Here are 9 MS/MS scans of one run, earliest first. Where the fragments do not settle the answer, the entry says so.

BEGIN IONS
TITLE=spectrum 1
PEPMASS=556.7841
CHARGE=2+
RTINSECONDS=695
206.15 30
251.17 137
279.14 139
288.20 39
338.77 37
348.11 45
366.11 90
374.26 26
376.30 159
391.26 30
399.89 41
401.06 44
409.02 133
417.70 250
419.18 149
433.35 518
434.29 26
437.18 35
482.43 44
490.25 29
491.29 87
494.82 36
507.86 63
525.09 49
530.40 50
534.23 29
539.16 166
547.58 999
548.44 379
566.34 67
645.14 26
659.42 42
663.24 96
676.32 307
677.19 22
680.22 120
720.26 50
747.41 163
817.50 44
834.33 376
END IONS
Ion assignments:
  251.17 a2
  279.14 b2
  338.77 y4 2+
  348.11 b3-H2O
  366.11 b3
  374.26 y5 2+
  376.30 y1
  417.70 y6 2+
  419.18 b4-H2O
  433.35 y2
  434.29 y2 iso1
  437.18 b4
  491.29 y7 2+
  530.40 y3-NH3
  566.34 b5
  659.42 y4-NH3
  663.24 b6-NH3
  676.32 y4
  677.19 y4 iso1
  680.22 b6
  720.26 b7-NH3
  747.41 y5
  817.50 y6-NH3
  834.33 y6
Candidate: MFSAENGK(+229.16)
Estimated probability: 99%
Other possibilities: nothing close
PTMs: a TMT 6/10/11-plex tag on K8
Formula: C45[13C]4H78N11[15N]O15S
Cleavages seen: 7 of 7
Order not shown by the fragments: none

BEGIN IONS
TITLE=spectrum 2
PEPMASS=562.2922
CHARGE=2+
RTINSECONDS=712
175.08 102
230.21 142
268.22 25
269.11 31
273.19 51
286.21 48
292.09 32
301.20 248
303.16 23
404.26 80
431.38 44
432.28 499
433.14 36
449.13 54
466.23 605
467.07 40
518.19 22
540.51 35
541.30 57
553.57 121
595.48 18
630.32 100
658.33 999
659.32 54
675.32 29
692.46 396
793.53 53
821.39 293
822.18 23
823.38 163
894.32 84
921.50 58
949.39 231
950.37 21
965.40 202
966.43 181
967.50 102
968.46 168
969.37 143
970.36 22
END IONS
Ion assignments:
  175.08 y1
  273.19 a1
  286.21 y2-NH3
  301.20 b1
  303.16 y2
  404.26 a2
  432.28 b2
  433.14 b2 iso1
  449.13 y3-NH3
  466.23 y3
  467.07 y3 iso1
  553.57 prec-H2O 2+
  630.32 a4
  658.33 b4
  659.32 b4 iso1
  675.32 y5-NH3
  692.46 y5
  821.39 b5
  823.38 y6
  921.50 a6
  949.39 b6
  950.37 b6 iso1
Candidate: (+229.16)-AMPEYQR
Estimated probability: 99%
Other possibilities: nothing close
PTMs: a TMT 6/10/11-plex tag on the N-terminus
Formula: C46[13C]4H79N12[15N]O14S
Cleavages seen: 5 of 6
Specificity: one end was not made by the enzyme
Order not shown by the fragments: P3-E4

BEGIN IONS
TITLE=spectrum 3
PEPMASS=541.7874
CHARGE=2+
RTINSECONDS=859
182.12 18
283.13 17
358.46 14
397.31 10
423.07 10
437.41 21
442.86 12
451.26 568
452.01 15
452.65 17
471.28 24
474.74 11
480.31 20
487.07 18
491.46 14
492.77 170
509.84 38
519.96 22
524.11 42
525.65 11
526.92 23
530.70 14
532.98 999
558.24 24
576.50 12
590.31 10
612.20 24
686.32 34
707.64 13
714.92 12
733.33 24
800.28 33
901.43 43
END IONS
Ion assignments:
  471.28 b2
  532.98 prec-H2O 2+
  558.24 b3
  612.20 y5
  686.32 b4
  800.28 b5
  901.43 b6
Candidate: (+229.16)-QLSQNTY
Estimated probability: 85%
Other possibilities: nothing close
PTMs: a TMT 6/10/11-plex tag on the N-terminus
Formula: C44[13C]4H76N11[15N]O16
Cleavages seen: 5 of 6
Specificity: one end was not made by the enzyme
Order not shown by the fragments: Q1-L2

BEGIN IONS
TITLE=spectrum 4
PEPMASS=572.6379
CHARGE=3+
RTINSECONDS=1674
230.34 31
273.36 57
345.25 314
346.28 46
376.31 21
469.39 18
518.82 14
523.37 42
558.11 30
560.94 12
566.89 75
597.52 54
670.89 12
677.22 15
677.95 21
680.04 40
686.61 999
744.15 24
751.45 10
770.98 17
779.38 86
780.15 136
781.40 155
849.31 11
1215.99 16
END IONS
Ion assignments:
  345.25 b1
  376.31 y1
  523.37 y2
  566.89 prec-H2O 3+
  597.52 b9 2+
  686.61 y10 2+
Candidate: (+229.16)-DPQGSQTVEFK(+229.16) with a sodium ion in place of a proton (+21.982 Da) (unlocalised)
Estimated probability: 40%
Other possibilities: nothing close

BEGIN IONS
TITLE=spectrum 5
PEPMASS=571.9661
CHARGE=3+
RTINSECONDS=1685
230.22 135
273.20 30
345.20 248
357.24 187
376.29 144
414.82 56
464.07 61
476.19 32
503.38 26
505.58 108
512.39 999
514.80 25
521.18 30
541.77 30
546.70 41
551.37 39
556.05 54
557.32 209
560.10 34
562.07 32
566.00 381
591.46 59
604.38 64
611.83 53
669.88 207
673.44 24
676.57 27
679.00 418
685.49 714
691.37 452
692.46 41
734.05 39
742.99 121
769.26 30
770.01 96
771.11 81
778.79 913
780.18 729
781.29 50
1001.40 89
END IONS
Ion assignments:
  345.20 b1
  376.29 y1
  414.82 y5 2+
  503.38 b7-H2O 2+
  512.39 b7 2+
  514.80 y7 2+
  556.05 b8 2+
  566.00 prec-H2O 3+
  604.38 y3
  611.83 y9 2+
  669.88 b10 2+
  673.44 y4-H2O
  685.49 y10 2+
  691.37 y4
  692.46 y4 iso1
Candidate: (+229.16)-DFGHTVDSVEK(+229.16) with a sodium ion in place of a proton (+21.982 Da) (unlocalised)
Estimated probability: 90%
Other possibilities: nothing close

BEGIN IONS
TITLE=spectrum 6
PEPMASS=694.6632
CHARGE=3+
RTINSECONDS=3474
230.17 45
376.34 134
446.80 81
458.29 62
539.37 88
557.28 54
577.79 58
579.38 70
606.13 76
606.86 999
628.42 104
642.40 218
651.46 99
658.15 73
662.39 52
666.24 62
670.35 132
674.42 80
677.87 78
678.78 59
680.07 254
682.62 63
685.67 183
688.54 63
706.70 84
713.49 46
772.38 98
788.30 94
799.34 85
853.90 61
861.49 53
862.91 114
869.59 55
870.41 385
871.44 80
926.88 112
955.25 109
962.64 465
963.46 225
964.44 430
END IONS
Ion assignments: no ion series assigned
Candidate: no reliable match

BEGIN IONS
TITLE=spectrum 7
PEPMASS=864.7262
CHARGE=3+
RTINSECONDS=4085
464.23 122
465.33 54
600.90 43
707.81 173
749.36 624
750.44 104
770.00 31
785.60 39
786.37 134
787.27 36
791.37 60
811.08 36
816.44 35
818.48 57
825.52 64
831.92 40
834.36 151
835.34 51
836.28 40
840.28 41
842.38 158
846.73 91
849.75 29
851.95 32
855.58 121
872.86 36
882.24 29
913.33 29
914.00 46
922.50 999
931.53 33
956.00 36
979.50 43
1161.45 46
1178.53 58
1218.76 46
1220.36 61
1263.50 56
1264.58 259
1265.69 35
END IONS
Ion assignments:
  600.90 y10 2+
  749.36 y6
  750.44 y6 iso1
  842.38 y15-H2O 2+
  922.50 b14 2+
Candidate: (+229.16)-EVC(+57.02)SWTVEGDVNTDPWAGYR plus a sodium ion in place of a proton (+21.982 Da), site not determined
Estimated probability: 40%
Other possibilities: nothing close

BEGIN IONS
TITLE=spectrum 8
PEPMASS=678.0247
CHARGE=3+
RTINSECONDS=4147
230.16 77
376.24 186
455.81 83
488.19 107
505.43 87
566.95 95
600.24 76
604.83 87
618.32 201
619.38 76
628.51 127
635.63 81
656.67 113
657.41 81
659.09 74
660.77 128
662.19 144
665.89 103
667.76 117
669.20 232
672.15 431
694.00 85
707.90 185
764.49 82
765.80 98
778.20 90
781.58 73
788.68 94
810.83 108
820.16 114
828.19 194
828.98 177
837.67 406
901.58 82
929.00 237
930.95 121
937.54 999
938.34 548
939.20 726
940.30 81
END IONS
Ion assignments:
  376.24 y1
  488.19 b2
  505.43 y2
  600.24 y3-H2O
  618.32 y3
  619.38 y3 iso1
  635.63 y9 2+
  672.15 prec-H2O 3+
  707.90 b10 2+
  837.67 y12 2+
Candidate: (+229.16)-EEQFNVLSSELEK(+229.16) with a sodium ion in place of a proton (+21.982 Da); the site is not settled
Estimated probability: 90%
Other possibilities: nothing close

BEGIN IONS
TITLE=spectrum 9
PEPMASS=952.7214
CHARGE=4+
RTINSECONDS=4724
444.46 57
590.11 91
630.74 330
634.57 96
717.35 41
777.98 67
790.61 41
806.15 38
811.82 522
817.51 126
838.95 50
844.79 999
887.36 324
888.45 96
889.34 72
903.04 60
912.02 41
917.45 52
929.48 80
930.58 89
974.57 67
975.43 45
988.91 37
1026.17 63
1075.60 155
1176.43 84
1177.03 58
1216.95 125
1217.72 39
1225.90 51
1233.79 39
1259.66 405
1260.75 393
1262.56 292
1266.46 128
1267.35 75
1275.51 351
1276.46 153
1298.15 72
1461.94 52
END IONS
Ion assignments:
  444.46 y9 2+
  630.74 y13 2+
  790.61 y8
  887.36 y9
  888.45 y9 iso1
  929.48 b7 or y19 2+
  974.57 y10
  975.43 y10 iso1
  1075.60 y11
  1176.43 y24 2+
  1225.90 b23 2+
  1233.79 y25 2+
  1259.66 y13
  1260.75 y13 iso1
  1262.56 y26 2+
  1266.46 b24-H2O 2+
  1275.51 b24 2+
Candidate: (+229.16)-VGLVEDSPSTAGDGDDSPVVSLTVPSTSPPSSSGLSR and a sodium ion in place of a proton (+21.982 Da), position not fixed by the fragments
Estimated probability: 40%
Other possibilities: nothing close

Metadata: The study's record names Homo sapiens and Mus musculus. The study asks how the CTLH (GID) ubiquitin ligase complex, directed by YPEL5, eliminates RNA-regulatory proteins during late erythropoiesis. These runs are the 12 basic reversed-phase fractions of one TMT-multiplexed proteomics experiment on sorted blood reticulocytes, apparently comparing mice deficient in UBE2H or MAEA (CTLH pathway components) with controls. Conditions of this sample: material: sorted blood reticulocytes; method: TMT multiplexed, SPS-MS3 with FAIMS; fraction: BPRP fraction 11. Proteins were digested with trypsin. Fragmented by CID. Fragments were measured at unit resolution, so match them within 0.5 m/z.